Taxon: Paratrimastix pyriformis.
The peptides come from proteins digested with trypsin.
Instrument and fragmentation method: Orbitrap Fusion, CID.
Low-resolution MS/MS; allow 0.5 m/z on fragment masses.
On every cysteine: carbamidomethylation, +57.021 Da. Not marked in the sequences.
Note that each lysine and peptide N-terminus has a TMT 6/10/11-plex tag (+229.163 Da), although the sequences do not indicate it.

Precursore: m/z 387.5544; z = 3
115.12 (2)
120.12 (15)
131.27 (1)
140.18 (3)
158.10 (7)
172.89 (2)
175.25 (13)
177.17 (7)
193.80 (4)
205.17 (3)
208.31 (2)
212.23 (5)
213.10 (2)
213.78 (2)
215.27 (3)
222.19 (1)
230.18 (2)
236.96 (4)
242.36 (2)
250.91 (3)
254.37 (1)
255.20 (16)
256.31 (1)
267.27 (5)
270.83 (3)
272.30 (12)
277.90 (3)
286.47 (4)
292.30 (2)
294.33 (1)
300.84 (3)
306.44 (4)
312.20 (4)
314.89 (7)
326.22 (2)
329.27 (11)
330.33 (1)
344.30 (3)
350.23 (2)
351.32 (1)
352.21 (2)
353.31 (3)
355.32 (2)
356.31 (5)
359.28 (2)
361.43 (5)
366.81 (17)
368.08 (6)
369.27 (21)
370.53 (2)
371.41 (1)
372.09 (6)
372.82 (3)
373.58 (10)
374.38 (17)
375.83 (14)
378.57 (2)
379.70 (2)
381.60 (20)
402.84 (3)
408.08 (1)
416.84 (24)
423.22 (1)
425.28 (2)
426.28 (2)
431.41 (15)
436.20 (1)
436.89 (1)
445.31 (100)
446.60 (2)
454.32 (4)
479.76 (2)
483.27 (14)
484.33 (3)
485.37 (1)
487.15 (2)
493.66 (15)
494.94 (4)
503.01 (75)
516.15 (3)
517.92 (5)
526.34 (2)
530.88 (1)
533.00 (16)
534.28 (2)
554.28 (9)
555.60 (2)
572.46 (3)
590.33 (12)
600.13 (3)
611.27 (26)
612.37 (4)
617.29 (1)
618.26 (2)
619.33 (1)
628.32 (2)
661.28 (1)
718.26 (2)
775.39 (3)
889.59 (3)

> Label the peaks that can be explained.
| m/z | ion |
|---|---|
| 175.25 | y_1 +R |
| 272.30 | y_2 +P |
| 329.27 | y_3 +G |
| 267.27 | y_5++ +FG |
| 590.33 | y_6 +G |
| 628.32 | b_5 |
| 314.89 | b_5++ |
| 416.84 | b_7++ +FG |
| 889.59 | b_8 +G |
| 445.31 | b_8++ |
| 493.66 | b_9++ +P |
| 255.20 | y_2-NH3 |
| 369.27 | y_4-NH3 |
| 483.27 | b_3-NH3 |
| 554.28 | b_4-NH3 |
| 381.60 | precursor-H2O+++ |
| 120.12 | immonium F |
| 484.33 | b_3-NH3 iso1 |

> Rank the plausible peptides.
RGGAGFGGPR
Certainty: 99%

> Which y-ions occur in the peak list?
y1, y2, y3, y5 and y6.

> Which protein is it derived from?
Small ribosomal subunit protein uS5 (PAPYR_3438, A0ABQ9YN29), residues 11 to 20.

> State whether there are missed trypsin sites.
1, located after R1.